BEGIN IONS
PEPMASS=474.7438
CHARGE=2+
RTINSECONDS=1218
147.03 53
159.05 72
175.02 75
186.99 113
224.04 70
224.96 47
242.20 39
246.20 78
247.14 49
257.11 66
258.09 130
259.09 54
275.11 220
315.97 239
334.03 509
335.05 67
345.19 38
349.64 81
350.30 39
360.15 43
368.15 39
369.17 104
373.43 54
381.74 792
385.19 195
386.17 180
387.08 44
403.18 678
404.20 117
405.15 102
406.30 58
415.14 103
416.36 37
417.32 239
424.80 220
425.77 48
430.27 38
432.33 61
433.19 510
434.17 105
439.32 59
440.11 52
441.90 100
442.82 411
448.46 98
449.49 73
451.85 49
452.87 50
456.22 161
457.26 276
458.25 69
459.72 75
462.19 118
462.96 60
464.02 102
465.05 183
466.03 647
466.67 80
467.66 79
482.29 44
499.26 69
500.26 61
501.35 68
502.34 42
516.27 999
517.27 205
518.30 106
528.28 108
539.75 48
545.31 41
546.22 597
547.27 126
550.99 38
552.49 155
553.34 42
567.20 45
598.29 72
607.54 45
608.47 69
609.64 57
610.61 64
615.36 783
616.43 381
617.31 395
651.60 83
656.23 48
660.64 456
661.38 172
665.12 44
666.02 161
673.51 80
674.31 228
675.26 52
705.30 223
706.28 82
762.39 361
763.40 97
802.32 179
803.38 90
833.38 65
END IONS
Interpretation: N[Deamidated]AM[Oxidation]VLQQK
Match confidence: confident, 99%
PTMs: deamidation on N1 and oxidation on M3
Molecular formula: C39H69N11O14S
Monoisotopic mass: 947.4746 Da
Explained intensity: 59%
Cleavages seen: 7 of 7
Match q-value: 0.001
Species: Mycobacterium tuberculosis
Labelled peaks: 147.03 is y1, 159.05 is a2, 186.99 is b2, 257.11 is y2-H2O, 258.09 is y2-NH3, 275.11 is y2, 315.97 is b3-H2O, 334.03 is b3, 381.74 is y6^2, 385.19 is y3-H2O, 403.18 is y3, 404.20 is y3 iso1, 415.14 is b4-H2O, 417.32 is y7^2, 433.19 is b4, 434.17 is b4 iso1, 466.03 is parent-H2O^2, 499.26 is y4-NH3, 516.27 is y4, 517.27 is y4 iso1, 528.28 is b5-H2O, 546.22 is b5, 547.27 is b5 iso1, 598.29 is y5-NH3, 615.36 is y5, 616.43 is y5 iso1, 656.23 is b6-H2O, 674.31 is b6, 675.26 is b6 iso1, 762.39 is y6, 763.40 is y6 iso1, 802.32 is b7, 803.38 is b7 iso1, 833.38 is y7

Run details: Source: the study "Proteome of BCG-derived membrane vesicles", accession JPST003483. In terms of species, the sample is from Mycobacterium tuberculosis variant bovis BCG. The proteomes of membrane vesicles (extracellular vesicles) from Mycobacterium bovis BCG were compared between two culture conditions: static culture in Sauton's medium, used for vaccine production, and planktonic culture in Mueller-Hinton II broth. Two samples came from each condition. Sample conditions: strain: BCG; material: membrane vesicles; extract: SDS-PAGE in-gel tryptic digest. The peptides result from digestion with trypsin. Acquisition was done on LTQ Orbitrap Velos Pro. Low-resolution MS/MS; allow 0.5 m/z on fragment masses.